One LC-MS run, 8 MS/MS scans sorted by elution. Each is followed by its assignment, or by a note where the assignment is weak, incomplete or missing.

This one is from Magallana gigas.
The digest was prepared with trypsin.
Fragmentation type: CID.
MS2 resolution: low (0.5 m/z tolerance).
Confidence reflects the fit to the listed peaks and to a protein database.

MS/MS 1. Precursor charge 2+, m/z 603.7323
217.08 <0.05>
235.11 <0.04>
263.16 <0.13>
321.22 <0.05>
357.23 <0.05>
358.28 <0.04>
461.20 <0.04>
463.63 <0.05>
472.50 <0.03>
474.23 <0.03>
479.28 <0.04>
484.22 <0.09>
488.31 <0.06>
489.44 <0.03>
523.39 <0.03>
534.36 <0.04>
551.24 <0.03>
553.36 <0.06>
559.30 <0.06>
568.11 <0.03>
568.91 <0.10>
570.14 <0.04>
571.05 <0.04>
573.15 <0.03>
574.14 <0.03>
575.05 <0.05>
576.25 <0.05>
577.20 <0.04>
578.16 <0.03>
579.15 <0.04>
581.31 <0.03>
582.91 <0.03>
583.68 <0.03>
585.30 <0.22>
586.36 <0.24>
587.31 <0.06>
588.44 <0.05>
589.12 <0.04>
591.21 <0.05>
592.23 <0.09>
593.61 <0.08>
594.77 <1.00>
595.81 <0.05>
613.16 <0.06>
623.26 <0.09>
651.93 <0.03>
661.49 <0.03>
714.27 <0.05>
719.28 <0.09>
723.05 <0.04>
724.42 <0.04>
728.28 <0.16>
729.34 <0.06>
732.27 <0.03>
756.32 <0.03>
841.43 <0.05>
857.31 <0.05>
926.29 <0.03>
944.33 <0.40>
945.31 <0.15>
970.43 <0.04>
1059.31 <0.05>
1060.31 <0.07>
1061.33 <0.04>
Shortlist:
  FDSEDEYC(pam)K (confidence 90%)
Modified residues: propionamide on C8; Elemental formula: C51H71N11O21S; Bonds covered: 8 of 8; Source protein: Fermitin family-like protein 2 (CGI_10011808, K1QAR9)
Peaks accounted for: 235.11 -> a2, 263.16 -> b2, 321.22 -> y2, 461.20 -> b4-H2O, 479.28 -> b4, 484.22 -> y3, 594.77 -> precursor-H2O(2+), 613.16 -> y4, 728.28 -> y5, 729.34 -> y5 isotope, 857.31 -> y6, 926.29 -> y7-H2O, 944.33 -> y7, 945.31 -> y7 isotope, 1059.31 -> y8, 1060.31 -> b8, 1061.33 -> b8 isotope

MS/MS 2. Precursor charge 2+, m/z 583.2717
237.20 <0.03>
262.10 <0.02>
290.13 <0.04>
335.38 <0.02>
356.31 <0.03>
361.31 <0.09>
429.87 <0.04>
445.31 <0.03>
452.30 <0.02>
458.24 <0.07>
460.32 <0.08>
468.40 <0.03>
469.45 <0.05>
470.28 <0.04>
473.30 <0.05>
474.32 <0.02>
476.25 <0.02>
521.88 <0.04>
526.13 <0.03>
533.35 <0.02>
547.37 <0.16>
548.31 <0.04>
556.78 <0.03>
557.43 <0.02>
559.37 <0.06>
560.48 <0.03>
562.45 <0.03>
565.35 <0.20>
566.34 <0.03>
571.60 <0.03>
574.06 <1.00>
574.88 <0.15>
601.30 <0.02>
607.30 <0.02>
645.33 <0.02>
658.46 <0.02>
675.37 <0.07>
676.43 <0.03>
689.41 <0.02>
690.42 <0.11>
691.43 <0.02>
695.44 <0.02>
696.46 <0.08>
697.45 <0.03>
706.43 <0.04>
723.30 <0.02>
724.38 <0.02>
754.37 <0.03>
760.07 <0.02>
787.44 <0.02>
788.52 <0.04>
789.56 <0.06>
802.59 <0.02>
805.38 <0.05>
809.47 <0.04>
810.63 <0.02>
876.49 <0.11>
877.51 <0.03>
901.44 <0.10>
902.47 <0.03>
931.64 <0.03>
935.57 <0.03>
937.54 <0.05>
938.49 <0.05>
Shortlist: no reliable match

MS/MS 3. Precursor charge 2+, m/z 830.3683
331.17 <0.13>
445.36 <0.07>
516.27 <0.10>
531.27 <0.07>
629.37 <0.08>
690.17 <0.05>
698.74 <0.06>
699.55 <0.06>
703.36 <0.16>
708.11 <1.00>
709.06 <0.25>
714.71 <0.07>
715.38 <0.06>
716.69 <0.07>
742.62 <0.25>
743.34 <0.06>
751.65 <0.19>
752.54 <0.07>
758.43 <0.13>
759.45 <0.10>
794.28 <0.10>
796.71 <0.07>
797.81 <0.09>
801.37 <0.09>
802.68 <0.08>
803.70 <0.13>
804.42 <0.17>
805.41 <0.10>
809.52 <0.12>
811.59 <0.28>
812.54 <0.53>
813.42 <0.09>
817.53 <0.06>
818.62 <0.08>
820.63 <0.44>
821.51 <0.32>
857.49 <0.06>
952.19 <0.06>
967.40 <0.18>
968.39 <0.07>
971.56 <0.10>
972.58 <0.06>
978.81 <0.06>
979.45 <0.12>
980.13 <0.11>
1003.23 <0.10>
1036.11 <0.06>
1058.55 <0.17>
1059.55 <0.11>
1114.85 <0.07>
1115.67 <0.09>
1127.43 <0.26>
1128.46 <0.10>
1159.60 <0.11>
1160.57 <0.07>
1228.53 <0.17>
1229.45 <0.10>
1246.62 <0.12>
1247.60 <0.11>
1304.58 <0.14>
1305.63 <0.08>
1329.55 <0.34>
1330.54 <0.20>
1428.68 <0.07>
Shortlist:
  C(cam)AVTTC(cam)YTGDN(deam)GVLK (confidence 90%)
Modified residues: carbamidomethylation on C1, carbamidomethylation on C6 and deamidation on N11; Elemental formula: C68H110N18O26S2; Bonds covered: 8 of 14
Peaks accounted for: 331.17 -> b3, 531.27 -> y5, 629.37 -> y6-NH3, 703.36 -> y7, 804.42 -> y8, 805.41 -> y8 isotope, 967.40 -> y9, 968.39 -> y9 isotope, 1127.43 -> y10, 1128.46 -> y10 isotope, 1228.53 -> y11, 1229.45 -> y11 isotope, 1329.55 -> y12, 1330.54 -> y12 isotope, 1428.68 -> y13

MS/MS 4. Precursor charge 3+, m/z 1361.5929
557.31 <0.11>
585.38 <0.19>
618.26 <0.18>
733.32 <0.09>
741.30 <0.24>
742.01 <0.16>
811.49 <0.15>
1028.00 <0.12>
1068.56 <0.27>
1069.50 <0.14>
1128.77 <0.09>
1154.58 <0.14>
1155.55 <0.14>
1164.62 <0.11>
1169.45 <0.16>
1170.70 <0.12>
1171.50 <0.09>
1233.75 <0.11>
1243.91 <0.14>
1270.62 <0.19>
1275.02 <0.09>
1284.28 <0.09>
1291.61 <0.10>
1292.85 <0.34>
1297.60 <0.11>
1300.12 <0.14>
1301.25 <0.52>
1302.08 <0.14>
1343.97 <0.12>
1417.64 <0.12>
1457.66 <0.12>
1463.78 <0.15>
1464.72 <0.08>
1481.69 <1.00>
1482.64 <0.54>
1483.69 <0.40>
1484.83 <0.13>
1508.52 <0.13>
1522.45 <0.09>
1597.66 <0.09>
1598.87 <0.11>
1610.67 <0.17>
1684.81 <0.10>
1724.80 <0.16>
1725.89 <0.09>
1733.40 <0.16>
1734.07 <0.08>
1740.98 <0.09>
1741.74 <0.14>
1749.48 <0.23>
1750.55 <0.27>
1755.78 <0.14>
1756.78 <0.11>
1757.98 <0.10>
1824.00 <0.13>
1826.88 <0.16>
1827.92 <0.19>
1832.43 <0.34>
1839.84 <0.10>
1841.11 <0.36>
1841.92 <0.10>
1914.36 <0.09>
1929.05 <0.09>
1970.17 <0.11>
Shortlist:
  KVEVEPEEVDDVDNSAASDLTDNEPSQTSMTDSEPSSK as its M+1 isotope (confidence 65%)
  KVEVEPEEVDDVDNSAASDLTDN(deam)EPSQTSMTDSEPSSK (confidence 10%)
Peaks accounted for, taking the likeliest candidate: 585.38 -> b5, 811.49 -> b7, 1068.56 -> y10, 1069.50 -> y10 isotope, 1128.77 -> y21(2+), 1154.58 -> b10, 1169.45 -> y11, 1297.60 -> y12, 1300.12 -> y25(2+), 1301.25 -> b24(2+), 1481.69 -> y14, 1482.64 -> y14 isotope, 1522.45 -> y29(2+), 1597.66 -> b14, 1610.67 -> y15, 1684.81 -> b15, 1724.80 -> y16, 1725.89 -> y16 isotope, 1749.48 -> y33(2+), 1755.78 -> b16, 1756.78 -> b16 isotope, 1824.00 -> b34-H2O(2+), 1826.88 -> b17, 1827.92 -> b17 isotope, 1832.43 -> b34(2+), 1839.84 -> y17

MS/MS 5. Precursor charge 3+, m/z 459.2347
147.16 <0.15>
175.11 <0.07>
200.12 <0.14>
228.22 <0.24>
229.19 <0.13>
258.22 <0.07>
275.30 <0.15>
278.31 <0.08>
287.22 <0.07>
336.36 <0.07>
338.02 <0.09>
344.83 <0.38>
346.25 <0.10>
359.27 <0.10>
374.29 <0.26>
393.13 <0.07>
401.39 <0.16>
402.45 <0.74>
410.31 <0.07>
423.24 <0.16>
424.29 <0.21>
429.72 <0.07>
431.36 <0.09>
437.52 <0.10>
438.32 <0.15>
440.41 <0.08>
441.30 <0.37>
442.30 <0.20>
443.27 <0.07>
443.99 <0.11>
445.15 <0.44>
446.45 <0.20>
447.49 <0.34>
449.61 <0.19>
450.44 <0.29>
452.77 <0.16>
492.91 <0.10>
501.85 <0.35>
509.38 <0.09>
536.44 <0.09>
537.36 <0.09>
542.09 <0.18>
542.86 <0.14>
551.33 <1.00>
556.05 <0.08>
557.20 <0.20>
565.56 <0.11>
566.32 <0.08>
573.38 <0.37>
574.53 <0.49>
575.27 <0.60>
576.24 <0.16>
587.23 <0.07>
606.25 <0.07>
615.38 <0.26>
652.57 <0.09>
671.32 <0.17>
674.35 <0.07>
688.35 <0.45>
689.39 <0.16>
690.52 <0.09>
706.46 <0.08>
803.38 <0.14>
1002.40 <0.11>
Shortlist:
  (cam)-GLMSELDQAVQK (confidence 70%)
Peaks accounted for: 147.16 -> y1, 200.12 -> a2, 228.22 -> b2, 258.22 -> y2-NH3, 275.30 -> y2, 287.22 -> y5(2+), 344.83 -> y6(2+) or b6(2+), 359.27 -> b3, 374.29 -> y3, 401.39 -> y7(2+), 402.45 -> b7(2+), 445.15 -> y4, 492.91 -> b9-H2O(2+), 501.85 -> b9(2+), 509.38 -> y9(2+), 551.33 -> b10(2+), 557.20 -> b5-H2O, 573.38 -> y5, 574.53 -> y10(2+), 575.27 -> b5, 576.24 -> b5 isotope, 606.25 -> b11-H2O(2+), 615.38 -> b11(2+), 671.32 -> y6-NH3, 688.35 -> y6 or b6, 803.38 -> b7, 1002.40 -> b9

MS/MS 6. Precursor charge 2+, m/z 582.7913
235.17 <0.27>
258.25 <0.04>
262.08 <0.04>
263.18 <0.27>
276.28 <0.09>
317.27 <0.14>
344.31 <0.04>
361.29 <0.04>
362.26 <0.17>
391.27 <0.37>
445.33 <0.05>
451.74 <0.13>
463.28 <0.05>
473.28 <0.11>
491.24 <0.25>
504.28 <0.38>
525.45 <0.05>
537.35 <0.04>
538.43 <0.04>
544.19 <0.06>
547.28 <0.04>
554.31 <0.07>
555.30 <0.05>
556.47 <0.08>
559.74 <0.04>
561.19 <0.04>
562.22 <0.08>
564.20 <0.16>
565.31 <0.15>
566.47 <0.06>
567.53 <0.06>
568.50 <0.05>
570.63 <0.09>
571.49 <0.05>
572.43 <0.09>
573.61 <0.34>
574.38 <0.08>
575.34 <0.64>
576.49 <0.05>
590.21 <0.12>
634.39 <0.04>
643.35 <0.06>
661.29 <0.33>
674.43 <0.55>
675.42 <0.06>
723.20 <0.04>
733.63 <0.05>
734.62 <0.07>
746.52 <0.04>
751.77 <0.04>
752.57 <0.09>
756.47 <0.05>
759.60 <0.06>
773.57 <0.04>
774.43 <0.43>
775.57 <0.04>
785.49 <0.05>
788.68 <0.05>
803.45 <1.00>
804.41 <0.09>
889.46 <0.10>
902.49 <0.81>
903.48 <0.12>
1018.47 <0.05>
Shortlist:
  N(deam)FVEVALDEK (confidence 99%)
Modified residues: deamidation on N1; Elemental formula: C52H81N11O19; Bonds covered: 9 of 9
Peaks accounted for: 235.17 -> a2, 258.25 -> y2-H2O, 263.18 -> b2, 276.28 -> y2, 344.31 -> b3-H2O, 362.26 -> b3, 391.27 -> y3, 451.74 -> y8(2+), 463.28 -> a4, 473.28 -> b4-H2O, 491.24 -> b4, 504.28 -> y4, 525.45 -> y9(2+), 572.43 -> b5-H2O, 573.61 -> precursor-H2O(2+), 575.34 -> y5, 576.49 -> y5 isotope, 590.21 -> b5, 643.35 -> b6-H2O, 661.29 -> b6, 674.43 -> y6, 675.42 -> y6 isotope, 756.47 -> b7-H2O, 774.43 -> b7, 775.57 -> b7 isotope, 785.49 -> y7-H2O, 803.45 -> y7, 804.41 -> y7 isotope, 889.46 -> b8, 902.49 -> y8, 903.48 -> y8 isotope, 1018.47 -> b9

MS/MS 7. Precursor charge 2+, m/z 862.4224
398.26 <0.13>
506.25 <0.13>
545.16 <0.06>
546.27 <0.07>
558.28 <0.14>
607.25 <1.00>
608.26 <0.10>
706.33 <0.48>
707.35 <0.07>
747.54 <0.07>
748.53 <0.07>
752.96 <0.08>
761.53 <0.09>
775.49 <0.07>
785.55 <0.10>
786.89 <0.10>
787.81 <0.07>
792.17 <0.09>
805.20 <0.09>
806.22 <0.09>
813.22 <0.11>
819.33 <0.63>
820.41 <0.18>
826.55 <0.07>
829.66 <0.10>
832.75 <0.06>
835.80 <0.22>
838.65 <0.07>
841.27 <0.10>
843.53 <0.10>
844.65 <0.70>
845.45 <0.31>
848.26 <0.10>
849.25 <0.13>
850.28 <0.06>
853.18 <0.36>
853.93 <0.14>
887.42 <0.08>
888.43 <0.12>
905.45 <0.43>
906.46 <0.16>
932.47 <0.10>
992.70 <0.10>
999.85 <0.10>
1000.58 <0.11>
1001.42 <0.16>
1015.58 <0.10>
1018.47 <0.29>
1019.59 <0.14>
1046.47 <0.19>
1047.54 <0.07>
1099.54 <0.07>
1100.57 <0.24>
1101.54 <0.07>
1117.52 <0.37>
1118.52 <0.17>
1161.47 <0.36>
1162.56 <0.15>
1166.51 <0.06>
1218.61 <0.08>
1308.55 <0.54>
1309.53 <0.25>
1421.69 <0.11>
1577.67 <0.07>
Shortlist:
  (cam)-SGTIFDNILVTDDEK (confidence 45%)
Peaks accounted for: 398.26 -> b4-H2O, 506.25 -> y4, 545.16 -> b5-H2O, 546.27 -> b5-NH3, 607.25 -> y5, 608.26 -> y5 isotope, 706.33 -> y6, 707.35 -> y6 isotope, 752.96 -> y13-H2O(2+), 792.17 -> b7, 819.33 -> y7, 820.41 -> y7 isotope, 853.18 -> precursor-H2O(2+), 887.42 -> b8-H2O, 888.43 -> b8-NH3, 905.45 -> b8, 906.46 -> b8 isotope, 932.47 -> y8, 1001.42 -> b9-NH3, 1018.47 -> b9, 1019.59 -> b9 isotope, 1046.47 -> y9, 1047.54 -> y9 isotope, 1099.54 -> b10-H2O, 1100.57 -> b10-NH3, 1101.54 -> b10-NH3 isotope, 1117.52 -> b10, 1118.52 -> b10 isotope, 1161.47 -> y10, 1162.56 -> y10 isotope, 1218.61 -> b11, 1308.55 -> y11, 1309.53 -> y11 isotope, 1421.69 -> y12, 1577.67 -> b14

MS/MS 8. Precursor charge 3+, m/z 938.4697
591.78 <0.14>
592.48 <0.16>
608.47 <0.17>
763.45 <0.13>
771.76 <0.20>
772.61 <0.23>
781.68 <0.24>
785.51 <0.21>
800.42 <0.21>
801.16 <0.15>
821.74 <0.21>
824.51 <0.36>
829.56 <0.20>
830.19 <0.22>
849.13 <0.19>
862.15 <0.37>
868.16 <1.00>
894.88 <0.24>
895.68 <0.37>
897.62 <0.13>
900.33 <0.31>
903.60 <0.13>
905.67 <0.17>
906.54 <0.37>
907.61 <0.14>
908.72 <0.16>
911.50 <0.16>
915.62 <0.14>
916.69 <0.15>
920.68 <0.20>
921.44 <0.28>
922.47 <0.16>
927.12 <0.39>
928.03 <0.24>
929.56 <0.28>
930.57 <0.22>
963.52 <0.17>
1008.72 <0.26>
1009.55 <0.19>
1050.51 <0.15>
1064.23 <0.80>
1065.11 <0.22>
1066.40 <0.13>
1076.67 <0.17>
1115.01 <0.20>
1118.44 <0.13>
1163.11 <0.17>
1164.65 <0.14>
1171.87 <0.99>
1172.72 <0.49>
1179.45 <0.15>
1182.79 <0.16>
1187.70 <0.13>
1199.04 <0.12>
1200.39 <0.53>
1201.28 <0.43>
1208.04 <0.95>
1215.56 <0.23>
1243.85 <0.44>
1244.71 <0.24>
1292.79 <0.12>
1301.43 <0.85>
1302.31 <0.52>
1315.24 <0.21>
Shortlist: unidentified